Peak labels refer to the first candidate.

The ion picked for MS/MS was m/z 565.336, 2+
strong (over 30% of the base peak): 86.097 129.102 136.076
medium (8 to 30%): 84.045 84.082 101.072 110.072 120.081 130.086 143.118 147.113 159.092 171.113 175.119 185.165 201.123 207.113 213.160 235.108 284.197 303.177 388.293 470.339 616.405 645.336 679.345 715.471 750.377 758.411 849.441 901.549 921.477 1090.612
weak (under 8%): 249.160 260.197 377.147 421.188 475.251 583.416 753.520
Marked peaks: 86.097 = immonium L/I, 129.102 = y1-H2O, 84.082 = immonium K-NH3, 470.339 = y4, 284.197 = int(AVL), 84.045 = immonium Q-NH3, 147.113 = y1, 101.072 = immonium Q, 130.086 = y1-NH3, 583.416 = y5, 260.197 = y2, 753.520 = y7, 377.147 = b3
Matches:
1. M(ox)TQAVLPLLK, 99%
Calculated mass: 1128.6577 Da; Explained intensity: 38%; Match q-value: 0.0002; Taxon: Candida albicans; Residues whose order the peaks leave open: M1-Q3, A4-V5, P7-L8

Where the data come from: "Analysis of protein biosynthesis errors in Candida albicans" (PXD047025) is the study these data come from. The biological material was derived from Candida albicans. The sample: strain: T0; genotype: wild type; material: cells; medium: YPD; time: exponential phase (OD 1.0-1.5). The protease used was trypsin. Acquisition instrument: Q Exactive.